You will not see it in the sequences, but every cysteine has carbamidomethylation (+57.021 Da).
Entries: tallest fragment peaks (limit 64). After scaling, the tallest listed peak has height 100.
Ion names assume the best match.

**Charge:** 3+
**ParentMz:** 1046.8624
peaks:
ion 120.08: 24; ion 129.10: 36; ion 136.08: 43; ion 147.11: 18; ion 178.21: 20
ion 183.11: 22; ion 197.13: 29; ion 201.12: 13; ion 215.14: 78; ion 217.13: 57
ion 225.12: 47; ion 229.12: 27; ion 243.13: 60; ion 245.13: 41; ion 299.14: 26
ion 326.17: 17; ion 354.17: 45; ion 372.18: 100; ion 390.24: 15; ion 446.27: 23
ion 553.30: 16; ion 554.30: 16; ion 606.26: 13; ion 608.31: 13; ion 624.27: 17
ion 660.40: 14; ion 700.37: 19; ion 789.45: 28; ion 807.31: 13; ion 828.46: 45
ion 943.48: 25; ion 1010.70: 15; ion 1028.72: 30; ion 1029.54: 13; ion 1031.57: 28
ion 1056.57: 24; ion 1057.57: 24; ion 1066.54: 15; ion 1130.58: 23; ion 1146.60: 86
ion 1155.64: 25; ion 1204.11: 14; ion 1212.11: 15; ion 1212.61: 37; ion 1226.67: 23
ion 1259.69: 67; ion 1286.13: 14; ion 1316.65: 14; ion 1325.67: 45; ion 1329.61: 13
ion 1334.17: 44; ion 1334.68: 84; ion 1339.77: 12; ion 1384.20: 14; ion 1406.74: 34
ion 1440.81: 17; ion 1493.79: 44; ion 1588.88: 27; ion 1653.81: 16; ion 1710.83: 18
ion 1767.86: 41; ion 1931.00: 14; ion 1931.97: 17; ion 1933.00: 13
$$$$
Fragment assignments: 147.11 (y1 +K) | 390.24 (y3 +KD) | 553.30 (y4 +Y) | 700.37 (y5 +F) | 828.46 (y6 +K) | 943.48 (y7 +D) | 1056.57 (y8 +L) | 1155.64 (y9 +V) | 1226.67 (y10 +A) | 1339.77 (y11 +L) | 1440.81 (y12 +T) | 1931.00 (y16) | 1130.58 (y19²⁺ +SEL) | 1212.11 (y20²⁺ +Y) | 1334.17 (y22²⁺ +PF) | 243.13 (b2 +EL) | 372.18 (b3 +E) | 129.10 (y1-H2O) | 1325.67 (y22-NH3²⁺) | 225.12 (b2-H2O) | 354.17 (b3-H2O) | 215.14 (a2) | 197.13 (internal-VP) | 201.12 (internal-EV-CO) | 217.13 (internal-PF-CO) | 229.12 (internal-EV) | 245.13 (internal-PF) | 326.17 (internal-EVP) | 624.27 (internal-PFYSE) | 120.08 (imm(F)) | 136.08 (imm(Y)) | 554.30 (y4+i) | 1057.57 (y8+i) | 1212.61 (y20²⁺+i) | 1334.68 (y22²⁺+i) | 1931.97 (y16+i) | 1933.00 (y16+2i)
Proposed sequence: ELEVPFYSELNNDFTLAVLDKFYKDK with an M+1 precursor [more likely than not, 70%]; else ELEVPFYSELNN(deam)DFTLAVLDKFYKDK [less likely, 10%]; else ELEVPFYSELN(deam)NDFTLAVLDKFYKDK [less likely, 10%]
Observed mass: 3137.565 Da (M+1 peak)

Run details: The sample is from Borreliella burgdorferi. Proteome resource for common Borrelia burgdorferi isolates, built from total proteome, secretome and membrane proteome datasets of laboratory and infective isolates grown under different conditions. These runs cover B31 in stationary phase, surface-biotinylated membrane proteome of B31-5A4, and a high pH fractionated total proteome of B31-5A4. Sample conditions: run type: fraction series; strain: B31-5A4; extract: total proteome, high pH reversed-phase fractionation; fraction: fraction 9.